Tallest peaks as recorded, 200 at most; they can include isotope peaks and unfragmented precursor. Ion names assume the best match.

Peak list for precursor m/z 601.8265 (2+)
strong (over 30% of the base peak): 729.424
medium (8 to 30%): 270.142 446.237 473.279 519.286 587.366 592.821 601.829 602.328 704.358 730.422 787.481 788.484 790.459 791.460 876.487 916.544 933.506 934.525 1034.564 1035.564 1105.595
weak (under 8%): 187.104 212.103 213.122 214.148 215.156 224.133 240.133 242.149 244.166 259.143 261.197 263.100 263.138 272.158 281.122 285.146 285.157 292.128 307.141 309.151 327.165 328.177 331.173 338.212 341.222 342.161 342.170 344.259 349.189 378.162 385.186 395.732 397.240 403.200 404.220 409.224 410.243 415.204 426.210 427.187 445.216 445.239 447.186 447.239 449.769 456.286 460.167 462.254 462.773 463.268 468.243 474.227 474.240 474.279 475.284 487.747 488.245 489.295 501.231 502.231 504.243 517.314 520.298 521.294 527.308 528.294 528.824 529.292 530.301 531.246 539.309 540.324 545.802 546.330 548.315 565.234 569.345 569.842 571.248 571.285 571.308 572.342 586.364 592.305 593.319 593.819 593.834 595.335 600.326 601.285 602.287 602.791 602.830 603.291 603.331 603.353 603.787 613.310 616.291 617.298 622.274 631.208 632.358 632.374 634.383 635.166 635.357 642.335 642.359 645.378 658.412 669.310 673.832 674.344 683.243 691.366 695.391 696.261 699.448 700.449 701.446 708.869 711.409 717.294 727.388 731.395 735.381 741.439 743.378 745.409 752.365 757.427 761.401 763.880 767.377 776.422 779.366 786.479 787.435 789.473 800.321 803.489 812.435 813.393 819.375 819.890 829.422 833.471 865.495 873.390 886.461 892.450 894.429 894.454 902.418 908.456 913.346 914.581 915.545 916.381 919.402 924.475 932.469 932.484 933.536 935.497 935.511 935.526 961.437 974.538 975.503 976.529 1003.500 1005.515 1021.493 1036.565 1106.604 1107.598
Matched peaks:
242.149	a3
270.142	b3
309.151	b4-H2O
327.165	b4
445.239	y4-NH3
446.237	a5
447.239	a5 13C
474.240	b5
519.286	y5
571.285	b6
592.821	p-H2O^2+
593.319	p-H2O^2+ 13C
593.819	p-H2O^2+ 13C2
601.829	p^2+
602.328	p^2+ 13C
602.830	p^2+ 13C2
632.374	y6
711.409	y7-H2O
729.424	y7
730.422	y7 13C
876.487	y8
933.506	y9
1034.564	y10
1035.564	y10 13C
1036.565	y10 13C2
1105.595	y11
1106.604	y11 13C
1107.598	y11 13C2
Match: PATGFPLGSSLR
How sure: 99%
Modifications: none
Formula: C54H87N15O16
Monoisotopic mass: 1201.6455 Da
Precursor error: -5.9 ppm
Bonds covered: 7 of 11
Protein's organism: Homo sapiens
Stretches of unproven order: G8-R12

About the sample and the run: The sample material stems from Homo sapiens. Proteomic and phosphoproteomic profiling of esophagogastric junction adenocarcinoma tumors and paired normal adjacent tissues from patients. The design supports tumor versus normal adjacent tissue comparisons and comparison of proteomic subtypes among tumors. Peptides were produced with trypsin as the protease. Mass spectrometer: autoflex.